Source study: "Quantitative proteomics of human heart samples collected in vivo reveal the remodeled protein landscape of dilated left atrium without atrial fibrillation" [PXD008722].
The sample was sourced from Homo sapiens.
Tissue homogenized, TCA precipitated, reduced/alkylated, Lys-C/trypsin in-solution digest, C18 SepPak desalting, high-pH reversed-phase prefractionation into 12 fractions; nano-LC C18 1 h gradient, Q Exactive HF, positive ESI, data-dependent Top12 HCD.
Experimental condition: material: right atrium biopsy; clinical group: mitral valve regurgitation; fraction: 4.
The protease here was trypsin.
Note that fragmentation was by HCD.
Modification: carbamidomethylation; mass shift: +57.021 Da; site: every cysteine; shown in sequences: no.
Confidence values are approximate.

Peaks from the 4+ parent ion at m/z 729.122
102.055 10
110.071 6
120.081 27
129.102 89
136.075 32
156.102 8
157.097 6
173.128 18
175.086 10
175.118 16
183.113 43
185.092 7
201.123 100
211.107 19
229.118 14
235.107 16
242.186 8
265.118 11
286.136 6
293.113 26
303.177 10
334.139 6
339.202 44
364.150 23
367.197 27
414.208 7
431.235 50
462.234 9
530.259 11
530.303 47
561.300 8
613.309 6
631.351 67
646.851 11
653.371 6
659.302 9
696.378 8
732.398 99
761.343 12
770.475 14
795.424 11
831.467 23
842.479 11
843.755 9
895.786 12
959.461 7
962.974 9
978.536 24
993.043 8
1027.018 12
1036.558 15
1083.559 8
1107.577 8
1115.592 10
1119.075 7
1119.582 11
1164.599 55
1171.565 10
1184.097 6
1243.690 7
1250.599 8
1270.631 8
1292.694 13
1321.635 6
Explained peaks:
a2 201.123
y6 732.398
int(VG-28) 129.102
y5 631.351
y10 1164.599
y3 431.235
y4 530.303
Y immonium 136.075
b4-18 367.197
F immonium 120.081
int(YE) 293.113
y8 978.536
y7 831.467
int(YEA) 364.150
b2-18 211.107
y1 175.118
b2 229.118
y11 1292.694
y17^2 1027.018
y23^3 895.786
y11^2 646.851
int(YE-28) 265.118
y13-18^2 795.424
y19^2 iso1 1119.582
b5-18 530.259
y2 303.177
a1 102.055
y21^3 843.755
b6-18 659.302
y16^2 962.974
int(KGEF) 462.234
y9 1107.577
int(LK) 242.186
y18^2 1083.559
y3-17 414.208
b17-18^2 959.461
y19^2 1119.075
int(GEF) 334.139
int(VG) 157.097
b3 286.136
Match: EVGVYEALKDDSW[+15.9949]LKGEFVTTVQQR
Confidence: 70%
Other candidates: none in contention